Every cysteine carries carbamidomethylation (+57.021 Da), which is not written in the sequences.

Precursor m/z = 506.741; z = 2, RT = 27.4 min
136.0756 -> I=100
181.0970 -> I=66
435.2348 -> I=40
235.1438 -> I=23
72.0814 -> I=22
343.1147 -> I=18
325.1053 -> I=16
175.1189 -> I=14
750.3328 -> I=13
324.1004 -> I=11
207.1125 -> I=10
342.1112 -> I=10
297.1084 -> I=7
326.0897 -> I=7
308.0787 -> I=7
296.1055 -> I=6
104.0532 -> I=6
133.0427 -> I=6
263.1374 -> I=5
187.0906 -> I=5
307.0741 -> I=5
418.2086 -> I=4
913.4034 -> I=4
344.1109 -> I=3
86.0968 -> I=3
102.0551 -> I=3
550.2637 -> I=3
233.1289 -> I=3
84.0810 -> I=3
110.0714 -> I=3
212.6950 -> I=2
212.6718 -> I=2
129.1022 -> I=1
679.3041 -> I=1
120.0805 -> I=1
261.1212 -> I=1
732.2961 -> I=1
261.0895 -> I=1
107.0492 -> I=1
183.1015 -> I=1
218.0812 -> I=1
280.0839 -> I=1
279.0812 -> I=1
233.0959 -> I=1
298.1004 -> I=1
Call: VYAEDP(+15.99)FR, 0.75
Neutral mass: 1011.467 Da
Fragment assignments:
72.0814,immonium V
102.0551,immonium E
120.0805,immonium F
136.0756,immonium Y
175.1189,y1
233.1289,int. P(+15.99)F-28
235.1438,a2
261.1212,int. P(+15.99)F
263.1374,b2
418.2086,y3-17
435.2348,y3
550.2637,y4
679.3041,y5
913.4034,y7

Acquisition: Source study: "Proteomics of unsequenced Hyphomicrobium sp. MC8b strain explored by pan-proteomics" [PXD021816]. Source species: Hyphomicrobium sp. MC8b. Conditions of this sample: strain: MC8b; material: cells; medium: mineral minimal medium; time: exponential phase; genome: PRJEB40967. Proteolysis: trypsin. MS/MS acquired on Q Exactive HF.